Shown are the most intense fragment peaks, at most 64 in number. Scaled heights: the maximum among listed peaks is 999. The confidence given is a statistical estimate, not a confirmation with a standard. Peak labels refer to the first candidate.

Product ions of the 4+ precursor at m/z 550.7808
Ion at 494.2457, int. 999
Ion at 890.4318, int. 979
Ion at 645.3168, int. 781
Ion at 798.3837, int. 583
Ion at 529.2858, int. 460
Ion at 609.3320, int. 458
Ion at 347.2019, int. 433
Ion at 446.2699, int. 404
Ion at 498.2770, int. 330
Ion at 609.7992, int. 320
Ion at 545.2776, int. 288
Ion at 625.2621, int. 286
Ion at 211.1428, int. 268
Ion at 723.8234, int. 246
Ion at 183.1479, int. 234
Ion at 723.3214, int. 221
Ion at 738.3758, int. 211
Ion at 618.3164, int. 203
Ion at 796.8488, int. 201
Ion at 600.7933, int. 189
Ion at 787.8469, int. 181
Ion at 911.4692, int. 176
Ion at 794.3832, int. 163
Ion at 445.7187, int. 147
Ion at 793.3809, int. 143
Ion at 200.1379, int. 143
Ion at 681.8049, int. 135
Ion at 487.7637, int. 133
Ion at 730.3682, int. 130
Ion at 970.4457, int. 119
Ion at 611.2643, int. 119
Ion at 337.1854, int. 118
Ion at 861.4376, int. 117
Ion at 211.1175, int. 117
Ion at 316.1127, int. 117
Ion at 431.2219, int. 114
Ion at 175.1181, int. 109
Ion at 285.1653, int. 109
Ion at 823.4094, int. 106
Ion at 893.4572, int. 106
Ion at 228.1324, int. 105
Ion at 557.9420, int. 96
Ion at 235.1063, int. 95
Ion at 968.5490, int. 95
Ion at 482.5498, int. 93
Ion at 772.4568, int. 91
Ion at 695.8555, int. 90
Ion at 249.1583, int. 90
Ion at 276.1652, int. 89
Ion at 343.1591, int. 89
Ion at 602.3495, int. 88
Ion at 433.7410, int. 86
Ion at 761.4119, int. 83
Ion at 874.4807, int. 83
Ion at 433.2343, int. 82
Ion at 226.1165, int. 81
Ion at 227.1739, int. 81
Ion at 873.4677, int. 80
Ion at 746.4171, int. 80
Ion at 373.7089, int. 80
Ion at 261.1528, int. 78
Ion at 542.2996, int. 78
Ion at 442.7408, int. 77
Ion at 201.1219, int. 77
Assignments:
y1: 175.1181
b2: 285.1653
int. AED: 316.1127
y7++: 373.7089
y8++: 431.2219
y9++: 487.7637
int. RPFP: 498.2770
b4: 529.2858
y10++: 545.2776
y16+++: 557.9420
y11-H2O++: 600.7933
y11++: 609.7992
y6: 618.3164
y12++: 645.3168
y14++: 730.3682
y7: 746.4171
b7: 798.3837
y8: 861.4376
b8-H2O: 893.4572
b8: 911.4692
Match: [Carbamidomethyl]-ARPFPDGLAEDIDKGEVSAR (prob. 0.60); something unlisted (prob. 0.40)
Observed mass: 2199.094 Da

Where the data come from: organism=Homo sapiens. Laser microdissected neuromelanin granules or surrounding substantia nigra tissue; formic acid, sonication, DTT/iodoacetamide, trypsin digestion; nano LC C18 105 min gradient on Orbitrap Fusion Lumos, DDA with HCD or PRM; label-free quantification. Digested with trypsin. The measurements used Orbitrap Fusion Lumos as the mass spectrometer and HCD for fragmentation.